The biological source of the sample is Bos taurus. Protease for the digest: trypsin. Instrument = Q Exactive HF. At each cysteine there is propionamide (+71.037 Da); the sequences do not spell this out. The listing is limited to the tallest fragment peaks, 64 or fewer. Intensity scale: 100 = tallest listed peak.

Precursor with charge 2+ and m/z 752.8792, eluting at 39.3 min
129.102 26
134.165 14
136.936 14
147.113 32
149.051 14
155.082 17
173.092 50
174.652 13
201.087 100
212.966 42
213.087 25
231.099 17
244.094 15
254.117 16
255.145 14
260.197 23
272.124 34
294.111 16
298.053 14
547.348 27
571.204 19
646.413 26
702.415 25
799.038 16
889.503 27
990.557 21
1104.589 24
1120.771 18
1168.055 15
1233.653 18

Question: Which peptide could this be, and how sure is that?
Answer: AEAENTNEVSTVLK (high)

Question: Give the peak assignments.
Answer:
y1-H2O: 129.102
y1: 147.113
a2: 173.092
b2: 201.087
int EN: 244.094
b3-H2O: 254.117
y2: 260.197
b3: 272.124
y5: 547.348
y6: 646.413
y8: 889.503
y9: 990.557
y10: 1104.589

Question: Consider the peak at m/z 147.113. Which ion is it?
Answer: The peak at m/z 147.113 belongs to y1, i.e. the last residue (K), charge 1+.

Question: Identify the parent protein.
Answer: Serine/threonine-protein kinase N1 (PKN1, A1A4I4), residues 384 to 397.